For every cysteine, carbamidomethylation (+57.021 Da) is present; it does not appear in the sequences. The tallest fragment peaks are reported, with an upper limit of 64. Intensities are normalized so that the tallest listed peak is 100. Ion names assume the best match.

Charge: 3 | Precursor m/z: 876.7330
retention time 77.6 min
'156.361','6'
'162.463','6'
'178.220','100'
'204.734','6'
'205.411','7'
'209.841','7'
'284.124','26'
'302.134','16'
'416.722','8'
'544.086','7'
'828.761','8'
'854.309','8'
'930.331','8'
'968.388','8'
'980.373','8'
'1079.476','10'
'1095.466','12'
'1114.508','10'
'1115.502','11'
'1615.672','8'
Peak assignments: y6 854.309 | y9 +GAL 1095.466 | y18++ 1114.508 | b3 +DSV 302.134 | b3-H2O 284.124
Putative IDs:
1. DSVVAGFQWATK[+114.0429]EGALCEENM[+15.9949]R 60%

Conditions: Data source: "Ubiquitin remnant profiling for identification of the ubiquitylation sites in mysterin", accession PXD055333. The origin of the sample is Homo sapiens. The sample: strain: HEK293T; material: cells; genotype: mysterin RING finger mutant (H4014N) overexpression; extract: K-ε-GG ubiquitin remnant peptide enrichment. The digestion used trypsin. Instrument: Orbitrap Fusion Lumos, HCD.